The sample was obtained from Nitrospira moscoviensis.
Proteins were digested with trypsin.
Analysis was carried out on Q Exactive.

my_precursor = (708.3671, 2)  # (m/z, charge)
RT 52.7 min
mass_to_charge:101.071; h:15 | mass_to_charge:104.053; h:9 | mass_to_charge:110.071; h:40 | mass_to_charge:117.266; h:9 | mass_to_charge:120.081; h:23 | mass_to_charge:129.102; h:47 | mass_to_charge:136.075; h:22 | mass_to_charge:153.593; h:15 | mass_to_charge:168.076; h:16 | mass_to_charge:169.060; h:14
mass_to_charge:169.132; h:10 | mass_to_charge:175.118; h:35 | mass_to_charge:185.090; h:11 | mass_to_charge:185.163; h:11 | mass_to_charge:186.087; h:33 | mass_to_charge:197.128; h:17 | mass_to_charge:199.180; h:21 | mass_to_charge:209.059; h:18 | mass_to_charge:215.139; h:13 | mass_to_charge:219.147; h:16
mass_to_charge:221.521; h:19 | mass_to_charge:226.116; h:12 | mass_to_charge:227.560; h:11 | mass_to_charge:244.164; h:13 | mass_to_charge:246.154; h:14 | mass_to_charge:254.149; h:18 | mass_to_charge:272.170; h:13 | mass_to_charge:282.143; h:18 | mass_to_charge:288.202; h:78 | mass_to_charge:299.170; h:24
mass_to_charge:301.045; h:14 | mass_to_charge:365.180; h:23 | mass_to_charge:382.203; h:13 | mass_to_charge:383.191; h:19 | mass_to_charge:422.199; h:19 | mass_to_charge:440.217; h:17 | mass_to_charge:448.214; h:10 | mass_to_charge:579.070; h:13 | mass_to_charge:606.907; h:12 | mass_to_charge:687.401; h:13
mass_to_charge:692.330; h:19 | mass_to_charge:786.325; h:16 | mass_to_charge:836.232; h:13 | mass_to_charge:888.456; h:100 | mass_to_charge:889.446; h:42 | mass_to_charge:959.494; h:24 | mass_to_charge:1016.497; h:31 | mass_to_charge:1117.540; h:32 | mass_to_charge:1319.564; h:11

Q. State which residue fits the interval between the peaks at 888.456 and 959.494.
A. Delta = 71.038; match: alanine (A) (residue mass 71.037).

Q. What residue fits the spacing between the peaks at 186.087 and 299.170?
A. Gap 113.083: leucine or isoleucine (L/I), residue mass 113.084.

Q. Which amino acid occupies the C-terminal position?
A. Arginine (R)

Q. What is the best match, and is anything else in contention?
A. QGLTGAPVMASDLR 99%

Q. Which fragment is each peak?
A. {"a1+": 101.07, "Imm-M": 104.05, "b2-H2O+": 168.08, "b2-NH3+": 169.06, "int PV-CO": 169.13, "y1+": 175.12, "b2+": 186.09, "int PV": 197.13, "int LT": 215.14, "int GAP": 226.12, "b3-NH3+": 282.14, "y2+": 288.20, "b3+": 299.17, "b4-H2O+": 382.20, "b4-NH3+": 383.19, "b5-NH3+": 440.22, "y6+": 692.33, "y8+": 888.46, "y9+": 959.49}

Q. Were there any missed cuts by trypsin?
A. None present.

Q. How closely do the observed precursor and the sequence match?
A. The calculated m/z comes out at 708.3692, for an error of -3.0 ppm.